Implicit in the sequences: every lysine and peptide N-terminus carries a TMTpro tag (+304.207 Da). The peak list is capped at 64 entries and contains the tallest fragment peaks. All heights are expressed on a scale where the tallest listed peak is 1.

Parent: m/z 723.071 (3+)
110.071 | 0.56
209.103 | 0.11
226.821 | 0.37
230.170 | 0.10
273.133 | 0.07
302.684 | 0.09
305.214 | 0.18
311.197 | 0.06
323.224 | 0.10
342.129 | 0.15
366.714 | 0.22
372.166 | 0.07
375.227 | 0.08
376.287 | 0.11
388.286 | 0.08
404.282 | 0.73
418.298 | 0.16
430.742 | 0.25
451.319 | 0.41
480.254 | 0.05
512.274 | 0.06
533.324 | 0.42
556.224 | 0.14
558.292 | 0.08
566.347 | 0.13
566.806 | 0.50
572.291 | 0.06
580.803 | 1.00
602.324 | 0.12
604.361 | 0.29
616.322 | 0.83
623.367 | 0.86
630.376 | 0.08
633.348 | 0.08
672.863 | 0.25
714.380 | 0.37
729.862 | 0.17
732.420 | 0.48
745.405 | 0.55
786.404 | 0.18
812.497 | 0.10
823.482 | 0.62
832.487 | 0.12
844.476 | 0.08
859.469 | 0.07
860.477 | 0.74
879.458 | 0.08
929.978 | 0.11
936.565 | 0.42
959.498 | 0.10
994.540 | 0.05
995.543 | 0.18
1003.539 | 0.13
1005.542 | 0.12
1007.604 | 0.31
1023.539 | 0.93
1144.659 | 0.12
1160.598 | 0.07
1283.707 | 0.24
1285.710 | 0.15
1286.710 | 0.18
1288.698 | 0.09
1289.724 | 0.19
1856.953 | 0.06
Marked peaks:
imm. H 110.071
HA internal 209.103
tag ion 305.214
YHA internal 372.166
b1 418.298
y1 451.319
b2 533.324
y2 566.347
b7-NH3^2 572.291
b7^2 580.803
b3 604.361
b8^2 616.322
y3 623.367
b9^2 672.863
b10-H2O^2 714.380
b4 732.420
y5 823.482
a5 832.487
b5 860.477
y6 936.565
a6 995.543
y7 1007.604
b6 1023.539
y8 1144.659
b7 1160.598
y9-H2O 1289.724
Peptide call: LDAQQYHALTVGDK
Certainty: confident
Calculated mass: 2166.1930 Da; Intensity explained: 62%; Bond coverage: 12 of 13; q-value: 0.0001; Observed mass: 2166.191 Da

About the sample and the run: For digestion, trypsin was used. Instrument of acquisition: Orbitrap Fusion Lumos.